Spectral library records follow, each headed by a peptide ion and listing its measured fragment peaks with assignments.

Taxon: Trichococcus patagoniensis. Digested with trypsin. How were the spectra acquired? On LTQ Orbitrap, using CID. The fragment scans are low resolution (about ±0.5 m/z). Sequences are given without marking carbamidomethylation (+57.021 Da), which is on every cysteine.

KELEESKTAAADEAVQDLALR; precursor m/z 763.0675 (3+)
1. 258.06 | 6 (b_2)
2. 288.11 | 10 (y_2)
3. 359.31 | 13 (y_3)
4. 371.23 | 6 (b_3)
5. 472.25 | 24 (y_4)
6. 473.36 | 13
7. 482.06 | 7
8. 499.96 | 12
9. 530.32 | 9
10. 557.32 | 7
11. 566.15 | 9
12. 571.00 | 14 (b_11-H2O²⁺)
13. 579.79 | 7 (b_11²⁺)
14. 580.50 | 9
15. 586.61 | 8
16. 587.36 | 37 (y_5)
17. 588.36 | 19
18. 595.86 | 9
19. 612.71 | 7
20. 628.55 | 15
21. 629.41 | 7
22. 630.26 | 8
23. 637.04 | 15
24. 637.68 | 82 (b_12²⁺)
25. 638.45 | 9
26. 684.13 | 7
27. 686.76 | 8
28. 687.81 | 8
29. 692.94 | 28 (b_13-H2O²⁺)
30. 693.91 | 9
31. 697.74 | 12
32. 698.43 | 11
33. 701.96 | 58 (b_13²⁺)
34. 702.90 | 9
35. 714.79 | 17
36. 715.46 | 70 (y_6)
37. 716.28 | 56
38. 717.25 | 11
39. 718.98 | 10
40. 719.68 | 7
41. 722.05 | 7
42. 723.42 | 15
43. 728.53 | 25 (b_14-H2O²⁺)
44. 729.44 | 10
45. 737.51 | 94 (b_14²⁺)
46. 738.33 | 14
47. 745.06 | 6
48. 751.45 | 16
49. 754.29 | 8
50. 778.13 | 24
51. 786.52 | 7 (y_15²⁺)
52. 787.37 | 96 (b_15²⁺)
53. 814.45 | 69 (y_7)
54. 815.44 | 28 (y_7 13C)
55. 816.57 | 9
56. 829.60 | 7
57. 830.56 | 20
58. 842.18 | 7
59. 844.05 | 13
60. 845.43 | 8
61. 851.27 | 69 (b_16²⁺)
62. 885.51 | 52 (y_8)
63. 886.50 | 26 (y_8 13C)
64. 894.58 | 8 (y_17²⁺)
65. 895.50 | 7
66. 899.54 | 7 (b_17-H2O²⁺)
67. 900.66 | 8
68. 908.23 | 18
69. 909.01 | 58
70. 914.74 | 8
71. 945.51 | 8 (b_8)
72. 950.55 | 15
73. 956.29 | 12
74. 958.90 | 10 (y_18²⁺)
75. 959.73 | 14
76. 964.70 | 18
77. 965.48 | 46
78. 986.40 | 7
79. 1000.39 | 21 (b_19²⁺)
80. 1001.11 | 41
81. 1006.74 | 6
82. 1014.52 | 28 (y_9)
83. 1015.35 | 42 (y_19²⁺)
84. 1016.21 | 54
85. 1017.51 | 14
86. 1057.16 | 41 (b_20²⁺)
87. 1057.95 | 39
88. 1071.15 | 20 (y_20-H2O²⁺)
89. 1071.91 | 18
90. 1080.33 | 100 (y_20²⁺)
91. 1081.12 | 28
92. 1087.53 | 7 (b_10)
93. 1129.50 | 31 (y_10)
94. 1130.57 | 25 (y_10 13C)
95. 1158.25 | 9
96. 1200.35 | 18
97. 1201.49 | 15
98. 1271.58 | 14 (y_12)
99. 1272.49 | 11 (y_12 13C)
100. 1404.09 | 7
Estimated confidence: 99%

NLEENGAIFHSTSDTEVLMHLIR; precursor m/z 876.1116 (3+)
1. 357.33 | 5 (b_3)
2. 374.45 | 6
3. 382.44 | 4
4. 401.12 | 6
5. 408.57 | 3
6. 412.10 | 4
7. 492.30 | 4
8. 502.18 | 4
9. 566.13 | 3
10. 582.45 | 4
11. 611.34 | 3
12. 623.60 | 3
13. 640.11 | 7
14. 669.44 | 17 (y_5)
15. 670.30 | 6 (y_5 13C)
16. 711.53 | 5
17. 723.35 | 3
18. 751.43 | 15 (y_13²⁺)
19. 757.38 | 5
20. 759.86 | 3
21. 782.25 | 16 (y_6)
22. 782.99 | 7
23. 791.42 | 4
24. 794.56 | 5
25. 800.25 | 5
26. 800.89 | 18
27. 820.25 | 10 (y_14²⁺)
28. 824.47 | 4 (b_8-NH3)
29. 827.16 | 3
30. 829.05 | 5
31. 832.06 | 4
32. 833.49 | 16
33. 835.44 | 5
34. 838.17 | 9 (y_22³⁺)
35. 841.15 | 7
36. 841.78 | 4
37. 842.79 | 5
38. 850.41 | 8
39. 853.28 | 4
40. 858.76 | 15
41. 859.69 | 5
42. 864.70 | 37 (b_16-H2O²⁺)
43. 893.59 | 11 (y_15²⁺)
44. 904.85 | 5
45. 913.34 | 3
46. 914.75 | 5
47. 916.52 | 4
48. 926.87 | 5
49. 942.21 | 3
50. 949.78 | 9
51. 950.65 | 5
52. 952.58 | 5
53. 970.98 | 7
54. 973.57 | 6
55. 977.10 | 14
56. 980.19 | 3
57. 985.49 | 5
58. 986.57 | 9
59. 1014.23 | 12 (y_18²⁺)
60. 1015.21 | 3
61. 1021.02 | 6
62. 1022.28 | 4
63. 1039.80 | 9
64. 1041.23 | 10
65. 1053.91 | 10
66. 1062.79 | 6
67. 1070.79 | 21
68. 1071.72 | 15
69. 1072.36 | 3
70. 1081.42 | 4
71. 1097.83 | 4
72. 1111.76 | 16 (y_9)
73. 1113.43 | 10 (b_20²⁺)
74. 1118.39 | 3
75. 1126.39 | 4
76. 1127.46 | 19
77. 1135.37 | 32 (y_20²⁺)
78. 1136.49 | 32
79. 1160.06 | 8
80. 1161.80 | 4
81. 1170.39 | 12 (b_21²⁺)
82. 1173.99 | 6
83. 1175.15 | 8
84. 1178.14 | 4
85. 1191.04 | 17
86. 1191.85 | 11
87. 1200.31 | 100 (y_21²⁺)
88. 1201.14 | 27
89. 1205.12 | 7
90. 1227.03 | 16 (b_22²⁺ or y_10)
91. 1239.79 | 3
92. 1245.93 | 3
93. 1256.20 | 4
94. 1261.84 | 4
95. 1269.13 | 5
96. 1293.57 | 3
97. 1314.28 | 3
98. 1390.09 | 3
99. 1617.40 | 3
100. 1742.07 | 4
Estimated confidence: 99%